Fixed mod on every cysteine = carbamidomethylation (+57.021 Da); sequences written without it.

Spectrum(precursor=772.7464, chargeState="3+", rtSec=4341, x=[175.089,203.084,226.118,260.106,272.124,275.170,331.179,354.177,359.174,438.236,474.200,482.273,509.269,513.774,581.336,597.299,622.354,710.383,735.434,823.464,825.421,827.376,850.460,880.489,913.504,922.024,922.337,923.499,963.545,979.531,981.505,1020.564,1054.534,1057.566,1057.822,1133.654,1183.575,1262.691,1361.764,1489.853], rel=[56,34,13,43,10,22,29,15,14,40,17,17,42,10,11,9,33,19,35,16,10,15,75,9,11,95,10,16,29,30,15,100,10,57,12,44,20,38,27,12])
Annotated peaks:
y3 +GAK: 275.170
y4 +Y: 438.236
y5 +A: 509.269
y6 +L: 622.354
y7 +L: 735.434
y8 +D: 850.460
y9 +I: 963.545
y9 2+: 482.273
y10 +G: 1020.564
y11 +L: 1133.654
y12 +E: 1262.691
y13 +V: 1361.764
y14 +K: 1489.853
y17 2+ +PQQ: 922.024
y18 2+ +D: 979.531
y20 2+ +GV: 1057.566
b2 +AM: 203.084
b3 +G: 260.106
b4 +V: 359.174
b5 +D: 474.200
b8 +PQQ: 827.376
b10 +KV: 1054.534
b11 +E: 1183.575
y17-NH3 2+: 913.504
a2: 175.089
a4: 331.179
internal-PQ: 226.118
internal-GVD: 272.124
internal-PQQ: 354.177
internal-PQQKV: 581.336
internal-PQQKVE: 710.383
Ranking: {"AMGVDPQQKVELGIDLLAYGAK": "very strong"}
Precursor error: -0.9 ppm | Intensity explained: 90% | Source protein: Myozenin-1 (Myoz1, Q9JK37) | Species: Mus musculus | Neutral mass: 2315.217 Da | Order taken from the database: A1-M2, P6-Q8, G20-K22

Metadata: The origin of the sample is Mus musculus. enzyme=trypsin. How were the spectra acquired? On Orbitrap Fusion Lumos, using HCD.